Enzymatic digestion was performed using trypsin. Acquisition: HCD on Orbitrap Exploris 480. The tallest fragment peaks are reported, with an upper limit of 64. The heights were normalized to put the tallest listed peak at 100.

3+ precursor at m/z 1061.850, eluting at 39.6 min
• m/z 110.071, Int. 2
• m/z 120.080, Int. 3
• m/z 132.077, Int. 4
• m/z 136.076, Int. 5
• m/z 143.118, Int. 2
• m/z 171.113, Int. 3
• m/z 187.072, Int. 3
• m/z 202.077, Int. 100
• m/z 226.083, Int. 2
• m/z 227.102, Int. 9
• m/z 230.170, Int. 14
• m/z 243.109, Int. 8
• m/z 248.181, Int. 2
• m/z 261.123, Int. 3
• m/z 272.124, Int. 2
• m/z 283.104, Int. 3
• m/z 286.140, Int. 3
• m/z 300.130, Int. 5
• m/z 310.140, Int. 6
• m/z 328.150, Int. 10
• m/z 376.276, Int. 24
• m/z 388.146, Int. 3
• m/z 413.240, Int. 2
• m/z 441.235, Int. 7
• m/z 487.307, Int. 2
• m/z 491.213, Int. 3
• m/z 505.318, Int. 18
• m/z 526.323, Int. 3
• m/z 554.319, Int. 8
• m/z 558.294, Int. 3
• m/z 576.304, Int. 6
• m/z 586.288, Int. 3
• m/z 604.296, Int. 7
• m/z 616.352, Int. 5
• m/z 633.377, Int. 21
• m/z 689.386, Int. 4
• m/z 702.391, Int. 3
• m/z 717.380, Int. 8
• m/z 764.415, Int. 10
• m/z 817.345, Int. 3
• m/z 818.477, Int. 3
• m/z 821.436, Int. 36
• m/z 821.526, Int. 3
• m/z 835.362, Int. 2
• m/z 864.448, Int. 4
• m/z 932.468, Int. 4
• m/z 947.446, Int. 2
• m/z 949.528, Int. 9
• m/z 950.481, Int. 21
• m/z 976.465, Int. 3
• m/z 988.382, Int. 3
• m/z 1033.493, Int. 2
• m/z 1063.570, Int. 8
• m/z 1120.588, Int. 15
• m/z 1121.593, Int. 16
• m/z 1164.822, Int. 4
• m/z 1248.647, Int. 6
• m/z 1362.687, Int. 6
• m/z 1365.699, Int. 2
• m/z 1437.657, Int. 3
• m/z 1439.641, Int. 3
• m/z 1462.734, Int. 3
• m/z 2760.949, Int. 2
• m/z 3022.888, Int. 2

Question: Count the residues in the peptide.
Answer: The peptide is 27 residues long.

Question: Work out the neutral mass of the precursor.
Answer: The expression (m/z − 1.00728) × 3 evaluates to 3182.528 Da.

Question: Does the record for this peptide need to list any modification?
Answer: Yep: a TMT 6/10/11-plex tag on K27.

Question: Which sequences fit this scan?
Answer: YPETLIFGEDTGNIGDVNQGLEGMQEK[+229.1629] - 0.99

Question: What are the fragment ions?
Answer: 376.276 y1 | 505.318 y2 | 633.377 y3 | 764.415 y4 | 821.436 y5 | 950.481 y6 | 1063.570 y7 | 1120.588 y8 | 1248.647 y9 | 1362.687 y10 | 261.123 b2 | 491.213 b4 | 604.296 b5 | 717.380 b6 | 864.448 b7 | 1437.657 b13 | 487.307 y2-H2O | 616.352 y3-NH3 | 932.468 y6-H2O | 586.288 b5-H2O | 576.304 a5 | 689.386 a6 | 143.118 internal IG-CO | 171.113 internal IG | 187.072 internal GE | 227.102 internal PE | 243.109 internal NQ | 272.124 internal GDV | 286.140 internal IGD | 300.130 internal NQG | 310.140 internal PET-H2O | 328.150 internal PET | 388.146 internal DTGN | 441.235 internal PETL | 554.319 internal PETLI | 120.080 F immonium | 136.076 Y immonium | 230.170 whole tag | 1121.593 y8 iso1